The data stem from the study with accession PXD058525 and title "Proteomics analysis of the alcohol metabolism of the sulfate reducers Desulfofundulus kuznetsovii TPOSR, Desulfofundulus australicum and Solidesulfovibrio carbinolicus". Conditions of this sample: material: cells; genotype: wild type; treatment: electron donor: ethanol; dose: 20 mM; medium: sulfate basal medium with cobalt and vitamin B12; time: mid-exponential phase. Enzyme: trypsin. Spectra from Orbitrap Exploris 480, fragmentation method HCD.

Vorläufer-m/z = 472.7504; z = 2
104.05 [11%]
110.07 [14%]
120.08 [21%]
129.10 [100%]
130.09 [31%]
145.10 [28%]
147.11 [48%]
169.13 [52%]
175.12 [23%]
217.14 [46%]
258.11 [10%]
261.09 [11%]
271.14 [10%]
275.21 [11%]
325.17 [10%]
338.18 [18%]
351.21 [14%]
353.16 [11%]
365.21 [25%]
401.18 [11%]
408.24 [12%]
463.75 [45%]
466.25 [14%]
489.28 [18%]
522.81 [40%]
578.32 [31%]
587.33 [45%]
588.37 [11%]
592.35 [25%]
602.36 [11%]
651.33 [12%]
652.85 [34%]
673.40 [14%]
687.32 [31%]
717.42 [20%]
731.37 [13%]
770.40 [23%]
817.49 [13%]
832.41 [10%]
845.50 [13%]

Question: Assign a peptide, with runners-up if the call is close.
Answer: GGTHLQGFK [fairly high, 90%]

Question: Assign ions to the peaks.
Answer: H immonium = 110.07 | F immonium = 120.08 | y1-H2O = 129.10 | y1-NH3 = 130.09 | y1 = 147.11 | a4 = 325.17 | y3 = 351.21 | b4 = 353.16 | y6++ = 365.21 | parent-H2O++ = 463.75 | b5 = 466.25 | y5 = 592.35 | b7 = 651.33